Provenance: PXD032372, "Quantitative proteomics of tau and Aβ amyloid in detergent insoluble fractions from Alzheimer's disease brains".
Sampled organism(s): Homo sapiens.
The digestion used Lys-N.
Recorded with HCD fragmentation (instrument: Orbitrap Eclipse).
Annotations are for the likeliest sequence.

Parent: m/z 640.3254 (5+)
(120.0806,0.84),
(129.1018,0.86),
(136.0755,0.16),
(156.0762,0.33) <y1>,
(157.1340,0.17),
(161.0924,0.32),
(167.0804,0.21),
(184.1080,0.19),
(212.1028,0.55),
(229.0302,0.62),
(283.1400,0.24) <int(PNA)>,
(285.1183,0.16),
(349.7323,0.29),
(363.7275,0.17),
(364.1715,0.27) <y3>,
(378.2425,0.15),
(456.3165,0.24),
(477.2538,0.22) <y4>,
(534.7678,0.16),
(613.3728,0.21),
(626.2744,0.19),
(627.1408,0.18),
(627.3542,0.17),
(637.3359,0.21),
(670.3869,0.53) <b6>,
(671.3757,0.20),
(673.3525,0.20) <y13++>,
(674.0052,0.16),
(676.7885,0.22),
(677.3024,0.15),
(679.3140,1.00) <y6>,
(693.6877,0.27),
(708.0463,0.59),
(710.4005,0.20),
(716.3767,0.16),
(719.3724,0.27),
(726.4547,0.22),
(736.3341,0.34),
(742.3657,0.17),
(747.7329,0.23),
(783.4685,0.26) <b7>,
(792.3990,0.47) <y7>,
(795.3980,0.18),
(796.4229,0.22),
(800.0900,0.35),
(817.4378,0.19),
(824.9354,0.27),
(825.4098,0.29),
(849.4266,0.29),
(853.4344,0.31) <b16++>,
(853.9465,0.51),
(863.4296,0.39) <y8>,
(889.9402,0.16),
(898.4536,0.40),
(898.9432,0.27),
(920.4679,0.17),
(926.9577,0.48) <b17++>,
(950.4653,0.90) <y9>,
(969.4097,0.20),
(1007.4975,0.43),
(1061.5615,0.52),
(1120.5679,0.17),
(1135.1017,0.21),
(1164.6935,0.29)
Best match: KK(+57.02)VADALTNAVAHVDDM(+15.99)PNALSALSDLHAH - speculative; or KKVAD(+57.02)ALTNAVAHVDDM(+15.99)PNALSALSDLHAH - speculative; or KKVADALTNAVAH(+57.02)VDDM(+15.99)PNALSALSDLHAH - speculative
The site of the modification is ambiguous.